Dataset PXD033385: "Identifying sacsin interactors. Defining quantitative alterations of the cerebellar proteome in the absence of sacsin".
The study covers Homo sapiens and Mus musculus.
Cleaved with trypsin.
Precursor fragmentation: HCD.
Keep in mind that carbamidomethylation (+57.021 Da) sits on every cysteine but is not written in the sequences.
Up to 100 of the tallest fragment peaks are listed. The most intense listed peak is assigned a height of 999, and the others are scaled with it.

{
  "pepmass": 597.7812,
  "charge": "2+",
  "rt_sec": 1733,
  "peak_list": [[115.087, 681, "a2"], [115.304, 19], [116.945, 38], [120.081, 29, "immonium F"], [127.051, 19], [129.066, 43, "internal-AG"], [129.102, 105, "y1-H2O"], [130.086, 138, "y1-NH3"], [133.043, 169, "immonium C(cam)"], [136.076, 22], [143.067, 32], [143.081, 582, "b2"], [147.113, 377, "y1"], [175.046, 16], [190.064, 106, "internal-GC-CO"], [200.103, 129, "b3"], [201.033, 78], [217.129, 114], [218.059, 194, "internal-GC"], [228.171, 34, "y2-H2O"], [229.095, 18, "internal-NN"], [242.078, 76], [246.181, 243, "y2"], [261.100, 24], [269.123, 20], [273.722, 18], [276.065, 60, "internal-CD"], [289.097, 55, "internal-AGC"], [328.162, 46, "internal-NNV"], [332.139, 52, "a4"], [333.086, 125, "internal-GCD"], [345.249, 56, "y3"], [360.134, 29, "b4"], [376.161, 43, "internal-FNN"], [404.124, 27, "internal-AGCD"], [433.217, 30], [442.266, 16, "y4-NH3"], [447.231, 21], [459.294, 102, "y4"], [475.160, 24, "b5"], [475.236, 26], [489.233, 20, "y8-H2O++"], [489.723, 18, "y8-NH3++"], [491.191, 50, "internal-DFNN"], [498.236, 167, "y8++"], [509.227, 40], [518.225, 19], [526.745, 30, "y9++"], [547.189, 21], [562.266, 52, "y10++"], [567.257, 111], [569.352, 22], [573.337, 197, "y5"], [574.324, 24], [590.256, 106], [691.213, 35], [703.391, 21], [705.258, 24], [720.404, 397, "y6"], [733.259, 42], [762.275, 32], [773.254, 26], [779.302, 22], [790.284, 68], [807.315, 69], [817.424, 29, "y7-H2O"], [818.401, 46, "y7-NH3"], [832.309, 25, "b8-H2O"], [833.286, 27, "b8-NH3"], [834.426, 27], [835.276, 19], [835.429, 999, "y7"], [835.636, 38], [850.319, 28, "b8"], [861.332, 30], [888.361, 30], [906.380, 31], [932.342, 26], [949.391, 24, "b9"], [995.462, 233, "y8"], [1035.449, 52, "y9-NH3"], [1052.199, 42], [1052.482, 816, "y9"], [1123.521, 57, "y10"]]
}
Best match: AAGCDFNNVVK (confidence 99%)
Calculated monoisotopic mass: 1193.5499 Da
Share of listed intensity explained: 82%
Bond coverage: 10 of 10
Protein match: 2-iminobutanoate/2-iminopropanoate deaminase (Rida, P52760)
Protein positions: 68-78
Organism: Mus musculus
Order not shown by the fragments: none